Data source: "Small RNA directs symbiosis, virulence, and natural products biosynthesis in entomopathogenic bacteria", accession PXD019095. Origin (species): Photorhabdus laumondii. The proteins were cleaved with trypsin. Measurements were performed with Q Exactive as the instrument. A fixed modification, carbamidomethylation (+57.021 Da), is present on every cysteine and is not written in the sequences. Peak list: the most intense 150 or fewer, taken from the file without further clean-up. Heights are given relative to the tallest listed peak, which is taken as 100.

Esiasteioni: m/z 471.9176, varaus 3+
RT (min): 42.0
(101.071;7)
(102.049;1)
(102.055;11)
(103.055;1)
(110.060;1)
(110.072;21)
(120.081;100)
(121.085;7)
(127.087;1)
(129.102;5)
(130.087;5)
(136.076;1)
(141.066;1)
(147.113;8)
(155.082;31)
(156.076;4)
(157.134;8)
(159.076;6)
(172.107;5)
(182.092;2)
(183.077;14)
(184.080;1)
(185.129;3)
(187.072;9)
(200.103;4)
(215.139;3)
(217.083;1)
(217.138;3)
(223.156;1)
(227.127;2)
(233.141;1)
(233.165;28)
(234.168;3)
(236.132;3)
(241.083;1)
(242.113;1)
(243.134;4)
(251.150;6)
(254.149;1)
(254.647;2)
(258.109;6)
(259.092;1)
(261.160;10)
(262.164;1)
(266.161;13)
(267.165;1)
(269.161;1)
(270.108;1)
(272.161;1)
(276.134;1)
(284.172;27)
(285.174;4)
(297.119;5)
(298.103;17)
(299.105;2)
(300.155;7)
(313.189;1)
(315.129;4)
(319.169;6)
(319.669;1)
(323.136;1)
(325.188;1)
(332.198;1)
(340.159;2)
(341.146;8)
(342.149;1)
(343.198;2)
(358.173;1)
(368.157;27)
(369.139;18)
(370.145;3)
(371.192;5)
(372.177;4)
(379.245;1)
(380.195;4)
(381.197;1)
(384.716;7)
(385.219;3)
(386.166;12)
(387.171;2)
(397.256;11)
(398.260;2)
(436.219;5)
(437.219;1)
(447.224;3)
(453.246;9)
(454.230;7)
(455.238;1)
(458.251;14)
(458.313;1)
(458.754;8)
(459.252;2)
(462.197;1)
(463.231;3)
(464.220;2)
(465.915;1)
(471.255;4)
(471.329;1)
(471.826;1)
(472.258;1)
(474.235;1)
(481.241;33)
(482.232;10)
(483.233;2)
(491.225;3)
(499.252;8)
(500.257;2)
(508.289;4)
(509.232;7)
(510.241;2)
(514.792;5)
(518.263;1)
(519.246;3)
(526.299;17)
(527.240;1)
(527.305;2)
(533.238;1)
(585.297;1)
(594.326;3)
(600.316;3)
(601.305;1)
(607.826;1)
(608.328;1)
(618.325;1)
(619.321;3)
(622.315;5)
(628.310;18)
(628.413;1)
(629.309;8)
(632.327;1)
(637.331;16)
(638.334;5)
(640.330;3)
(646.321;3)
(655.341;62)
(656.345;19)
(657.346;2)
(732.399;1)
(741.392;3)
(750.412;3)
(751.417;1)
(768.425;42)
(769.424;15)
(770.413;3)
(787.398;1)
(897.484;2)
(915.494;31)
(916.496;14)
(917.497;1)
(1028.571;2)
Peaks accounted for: 147.113 = y1 +K, 284.172 = y2 +H, 397.256 = y3 +L, 526.299 = y4 +E, 655.341 = y5 +E, 768.425 = y6 +I, 384.716 = y6^2+, 915.494 = y7 +F, 458.251 = y7^2+, 1028.571 = y8 +I, 514.792 = y8^2+, 607.826 = y10^2+ +DA, 200.103 = b2 +QA, 315.129 = b3 +D, 386.166 = b4 +A, 499.252 = b5 +I, 646.321 = b6 +F, 129.102 = y1-18, 130.087 = y1-17, 266.161 = y2-18, 379.245 = y3-18, 508.289 = y4-18, 254.647 = y4-18^2+, 637.331 = y5-18, 319.169 = y5-18^2+, 750.412 = y6-18, 897.484 = y7-18, 182.092 = b2-18, 183.077 = b2-17, 297.119 = b3-18, 298.103 = b3-17, 368.157 = b4-18, 369.139 = b4-17, 481.241 = b5-18, 628.310 = b6-18, 741.392 = b7-18, 101.071 = a1, 172.107 = a2, 358.173 = a4, 471.255 = a5, 618.325 = a6, 465.915 = parent-18^3+, 157.134 = int AI-28, 159.076 = int AD-28, 185.129 = int AI, 187.072 = int AD, 215.139 = int IE-28, 223.156 = int LH-28, 233.165 = int IF-28, 241.083 = int EE-18, 243.134 = int IE, 251.150 = int LH, 258.109 = int ADA, 259.092 = int EE, 261.160 = int IF, 300.155 = int DAI, 332.198 = int AIF, 371.192 = int ADAI, 372.177 = int IEE, 380.195 = int ELH, 447.224 = int DAIF, 509.232 = int EELH, 519.246 = int FIEE, 102.055 = imm E, 110.072 = imm H, 120.081 = imm F, 121.085 = imm F iso1, 184.080 = b2-17 iso1, 234.168 = int IF-28 iso1, 262.164 = int IF iso1, 267.165 = y2-18 iso1, 285.174 = y2 iso1, 299.105 = b3-17 iso1, 319.669 = y5-18^2+ iso1, 370.145 = b4-17 iso1, 381.197 = int ELH iso1, 385.219 = y6^2+ iso1, 387.171 = b4 iso1, 398.260 = y3 iso1, 458.754 = y7^2+ iso1, 459.252 = y7^2+ iso2, 472.258 = a5 iso1, 500.257 = b5 iso1, 510.241 = int EELH iso1, 527.305 = y4 iso1, 608.328 = y10^2+ iso1, 629.309 = b6-18 iso1, 638.334 = y5-18 iso1, 656.345 = y5 iso1, 657.346 = y5 iso2, 751.417 = y6-18 iso1, 769.424 = y6 iso1, 916.496 = y7 iso1, 917.497 = y7 iso2
Sequences that fit:
1) QADAIFIEELHK 0.99
Modified residues: none | Formula: C64H100N16O20 | Theoretical neutral mass: 1412.7300 Da | Mass error: +0.7 ppm | Backbone bonds with an ion: 10 of 11 | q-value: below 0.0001 | Source protein: GMP synthase [glutamine-hydrolyzing] (guaA, Q7N3K4) | Precursor neutral mass: 1412.731 Da
Probably co-isolated: AGGMGLILGR/2 at m/z 472.77, with 458.313 = y4, 600.316 = b7, 628.413 = y6, 770.413 = b9